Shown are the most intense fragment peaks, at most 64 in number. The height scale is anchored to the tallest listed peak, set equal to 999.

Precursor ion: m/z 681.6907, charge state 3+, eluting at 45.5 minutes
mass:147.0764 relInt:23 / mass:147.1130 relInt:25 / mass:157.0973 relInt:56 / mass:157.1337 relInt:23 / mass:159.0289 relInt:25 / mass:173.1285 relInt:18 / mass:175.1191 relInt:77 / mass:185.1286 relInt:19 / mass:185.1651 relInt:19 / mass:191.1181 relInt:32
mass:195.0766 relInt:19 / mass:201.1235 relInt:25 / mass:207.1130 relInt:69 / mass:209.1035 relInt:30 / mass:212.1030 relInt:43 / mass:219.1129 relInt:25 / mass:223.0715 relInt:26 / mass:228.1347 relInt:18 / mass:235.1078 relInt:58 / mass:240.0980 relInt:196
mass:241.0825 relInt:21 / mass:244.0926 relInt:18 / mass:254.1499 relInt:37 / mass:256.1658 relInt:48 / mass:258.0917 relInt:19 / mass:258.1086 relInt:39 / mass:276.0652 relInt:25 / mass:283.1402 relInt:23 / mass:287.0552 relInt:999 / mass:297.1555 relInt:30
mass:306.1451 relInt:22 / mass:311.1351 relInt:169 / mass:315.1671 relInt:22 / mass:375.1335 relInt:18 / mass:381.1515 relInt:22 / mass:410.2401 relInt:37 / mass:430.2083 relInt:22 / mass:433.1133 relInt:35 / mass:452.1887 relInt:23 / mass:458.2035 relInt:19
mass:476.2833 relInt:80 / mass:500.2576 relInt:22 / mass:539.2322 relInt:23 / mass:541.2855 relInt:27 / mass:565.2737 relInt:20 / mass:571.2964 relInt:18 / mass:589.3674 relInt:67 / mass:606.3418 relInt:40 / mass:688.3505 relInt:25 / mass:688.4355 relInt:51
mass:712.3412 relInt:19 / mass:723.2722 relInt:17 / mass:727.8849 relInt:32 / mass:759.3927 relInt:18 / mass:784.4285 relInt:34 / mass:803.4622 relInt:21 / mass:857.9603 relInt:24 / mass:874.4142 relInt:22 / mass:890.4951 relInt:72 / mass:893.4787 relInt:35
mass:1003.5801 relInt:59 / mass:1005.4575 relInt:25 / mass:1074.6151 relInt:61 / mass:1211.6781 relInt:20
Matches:
  EQAFLNEHALSDVLSTLR: 99%
Molecular formula: C89H143N25O30
Calculated mass: 2042.0433 Da
Precursor mass error: +3.4 ppm
Matched intensity: 35%
Bond coverage: 13 of 17
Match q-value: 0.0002
Measured neutral mass: 2042.050 Da
Annotated peaks: 240.0980 [b_2-18] | 311.1351 [b_3-18] | 476.2833 [y_4] | 175.1191 [y_1] | 890.4951 [y_8] | 589.3674 [y_5] | 1074.6151 [y_10] | 1003.5801 [y_9] | 688.4355 [y_6] | 606.3418 [y_11^2+] | 258.1086 [b_2] | 893.4787 [y_16^2+] | 784.4285 [y_14^2+] | 727.8849 [y_13^2+] | 857.9603 [y_15^2+] | 452.1887 [internal-NEHA] | 381.1515 [internal-NEH] | 803.4622 [y_7] | 241.0825 [b_2-17] | 1211.6781 [y_11] | 458.2035 [b_4-18]
Likely co-fragmented peptide: YAALC[Carbamidomethyl]DVFVMDAFGTAHR [z=3] - 235.1078 [b_2] | 306.1451 [b_3] | 541.2855 [y_5] | 688.3505 [y_6] | 759.3927 [y_7] | 874.4142 [y_8] | 1005.4575 [y_9]

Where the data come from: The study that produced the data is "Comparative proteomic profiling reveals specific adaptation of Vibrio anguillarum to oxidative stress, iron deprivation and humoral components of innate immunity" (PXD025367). The sample derives from Vibrio anguillarum. Cleavage enzyme: trypsin. These are HCD spectra acquired on Q Exactive.